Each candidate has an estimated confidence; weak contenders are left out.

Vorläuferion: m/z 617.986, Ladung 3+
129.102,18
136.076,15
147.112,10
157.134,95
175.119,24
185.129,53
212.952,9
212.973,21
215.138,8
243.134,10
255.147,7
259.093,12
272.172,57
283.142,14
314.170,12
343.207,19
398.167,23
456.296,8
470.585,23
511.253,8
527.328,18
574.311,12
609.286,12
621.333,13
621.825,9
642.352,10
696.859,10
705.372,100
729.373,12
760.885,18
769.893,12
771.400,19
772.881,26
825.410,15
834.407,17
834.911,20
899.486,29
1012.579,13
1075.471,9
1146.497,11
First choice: ALEEPANDIKEDAIAPR
Estimated probability: 99%
Alternatives: none close
Chemical formula: C79H130N22O29 | Theoretical neutral mass: 1850.9374 Da | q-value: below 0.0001 | Observed mass: 1850.936 Da
Identified fragments:
- a2, 157.13
- y1, 175.12
- b2, 185.13
- LE-CO internal, 215.14
- LE internal, 243.13
- y2-NH3, 255.15
- EE internal, 259.09
- y2, 272.17
- PAN internal, 283.14
- b3, 314.17
- y3, 343.21
- PAND internal, 398.17
- y4, 456.30
- PANDI internal, 511.25
- y5, 527.33
- y11++, 621.33
- y6, 642.35
- y13-NH3++, 696.86
- y13++, 705.37
- y14-H2O++, 760.89
- y14++, 769.89
- y7, 771.40
- y15-H2O++, 825.41
- y15++, 834.41
- y15++ M+1, 834.91
- y8, 899.49
- y9, 1012.58

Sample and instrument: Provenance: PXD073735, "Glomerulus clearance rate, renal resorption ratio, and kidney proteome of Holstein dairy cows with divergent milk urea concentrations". The sample is from Bos taurus. For digestion, trypsin was used. Data were collected on Q Exactive HF.